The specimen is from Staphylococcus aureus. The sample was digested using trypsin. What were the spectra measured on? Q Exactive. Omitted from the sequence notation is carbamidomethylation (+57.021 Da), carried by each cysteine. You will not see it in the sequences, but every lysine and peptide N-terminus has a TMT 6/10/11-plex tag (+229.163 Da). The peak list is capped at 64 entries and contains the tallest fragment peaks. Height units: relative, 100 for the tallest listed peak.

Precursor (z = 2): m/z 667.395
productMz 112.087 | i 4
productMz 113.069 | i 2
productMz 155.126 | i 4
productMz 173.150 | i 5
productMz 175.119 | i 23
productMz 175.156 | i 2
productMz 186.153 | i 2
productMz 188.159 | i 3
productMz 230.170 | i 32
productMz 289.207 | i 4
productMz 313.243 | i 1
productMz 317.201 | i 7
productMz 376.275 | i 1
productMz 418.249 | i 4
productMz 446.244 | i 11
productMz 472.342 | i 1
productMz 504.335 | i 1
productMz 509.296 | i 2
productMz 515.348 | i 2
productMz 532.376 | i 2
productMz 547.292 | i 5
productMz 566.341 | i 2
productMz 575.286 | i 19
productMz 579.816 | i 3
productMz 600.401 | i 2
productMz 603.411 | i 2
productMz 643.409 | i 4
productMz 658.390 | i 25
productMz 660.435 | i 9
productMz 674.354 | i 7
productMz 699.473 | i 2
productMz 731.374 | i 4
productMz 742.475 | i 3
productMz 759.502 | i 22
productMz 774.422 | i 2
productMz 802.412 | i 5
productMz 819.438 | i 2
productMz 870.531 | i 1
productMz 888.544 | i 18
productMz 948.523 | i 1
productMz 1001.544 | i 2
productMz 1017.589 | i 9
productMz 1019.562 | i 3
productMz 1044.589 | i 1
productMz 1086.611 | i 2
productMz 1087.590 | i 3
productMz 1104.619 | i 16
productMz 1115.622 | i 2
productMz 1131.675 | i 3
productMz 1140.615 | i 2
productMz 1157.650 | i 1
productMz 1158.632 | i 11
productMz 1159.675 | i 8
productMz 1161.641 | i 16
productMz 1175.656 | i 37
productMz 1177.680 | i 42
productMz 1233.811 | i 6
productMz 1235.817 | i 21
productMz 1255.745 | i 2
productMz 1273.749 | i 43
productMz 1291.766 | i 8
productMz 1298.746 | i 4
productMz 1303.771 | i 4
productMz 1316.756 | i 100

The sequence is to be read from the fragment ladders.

For precursor m/z 667.395 and charge 2+: neutral mass 1332.775 Da.

y series, read from the C-terminus, beginning at water plus a proton (19.018):
y1 175.119: +156.101 = R
y2 532.376: +357.257 = K(+229.16)
y3 603.411: +71.035 = A
y4 660.435: +57.024 = G
y5 759.502: +99.067 = V
y6 888.544: +129.042 = E
y7 1017.589: +129.045 = E
Subtract the last y ion from the whole peptide (MH+): 316.19 = S with the terminal +229.16

b-ion ladder, read starting at the N-terminus, from a single proton (1.007):
b1 317.201: +316.194 = S with the terminal +229.16
b2 446.244: +129.043 = E
b3 575.286: +129.042 = E
b4 674.354: +99.068 = V
b5 731.374: +57.020 = G
b6 802.412: +71.038 = A
b7 1159.675: +357.263 = K(+229.16)
Step from the final b ion to the whole peptide (MH+ - H2O): 156.10 = R

Match = SEEVGAKR, mass (calc.) = 1332.777 Da.

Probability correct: 0.99
Peak identities: R-17 immonium at 112.087, y1 at 175.119, cleaved tag at 230.170, a1 at 289.207, b1 at 317.201, a2 at 418.249, b2 at 446.244, y7^2 at 509.296, y2-17 at 515.348, y2 at 532.376, a3 at 547.292, b3 at 575.286, y3 at 603.411, y4-17 at 643.409, p-18^2 at 658.390, y4 at 660.435, b4 at 674.354, b5 at 731.374, y5-17 at 742.475, y5 at 759.502, a6 at 774.422, b6 at 802.412, y6-18 at 870.531, y6 at 888.544, y7 at 1017.589, a7 at 1131.675, b7 at 1159.675